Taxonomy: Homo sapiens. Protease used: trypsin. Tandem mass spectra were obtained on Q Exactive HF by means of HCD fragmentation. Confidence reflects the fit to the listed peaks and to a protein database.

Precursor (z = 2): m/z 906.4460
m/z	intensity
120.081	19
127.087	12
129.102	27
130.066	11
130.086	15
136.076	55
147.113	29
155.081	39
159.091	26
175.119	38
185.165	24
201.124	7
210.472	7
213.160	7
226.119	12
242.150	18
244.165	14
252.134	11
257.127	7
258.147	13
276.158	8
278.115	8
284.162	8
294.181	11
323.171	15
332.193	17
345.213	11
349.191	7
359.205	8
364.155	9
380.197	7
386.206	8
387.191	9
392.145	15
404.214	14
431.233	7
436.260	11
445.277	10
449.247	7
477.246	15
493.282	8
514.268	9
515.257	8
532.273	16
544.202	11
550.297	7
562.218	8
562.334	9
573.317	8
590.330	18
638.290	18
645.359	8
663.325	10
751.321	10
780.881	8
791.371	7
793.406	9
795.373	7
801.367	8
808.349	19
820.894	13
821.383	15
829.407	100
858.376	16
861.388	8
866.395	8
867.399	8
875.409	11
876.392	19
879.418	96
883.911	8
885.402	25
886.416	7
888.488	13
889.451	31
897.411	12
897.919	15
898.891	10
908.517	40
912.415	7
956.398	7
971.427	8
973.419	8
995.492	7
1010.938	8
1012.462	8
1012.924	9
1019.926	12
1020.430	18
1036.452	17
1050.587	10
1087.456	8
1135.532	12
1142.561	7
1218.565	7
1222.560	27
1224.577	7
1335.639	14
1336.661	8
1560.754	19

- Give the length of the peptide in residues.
  The peptide has 16 residues.

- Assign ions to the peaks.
  a2 127.087; y1-H2O 129.102; y1-NH3 130.086; y1 147.113; b2 155.081; b3 252.134; y2-H2O 258.147; y2 276.158; internal-PPQ 323.171; b4 349.191; y3-H2O 386.206; y3-NH3 387.191; y3 404.214; internal-LSVM 431.233; b5 477.246; y4-H2O 514.268; y4 532.273; a6 562.334; b6 590.330; y13²⁺ 780.881; y6 791.371; y14-NH3²⁺ 820.894; y14²⁺ 829.407; y8 1036.452; y9 1135.532; y10 1222.560; y11 1335.639; y13 1560.754

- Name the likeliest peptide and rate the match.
  PGPPQLSVMNQMQQEK
ID confidence: very high

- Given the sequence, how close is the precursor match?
  Theory gives m/z 906.4426; the error is then +3.8 ppm.

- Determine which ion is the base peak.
  m/z 829.407 = y14²⁺; the last 14 residues (PPQLSVMNQMQQEK), charge 2+.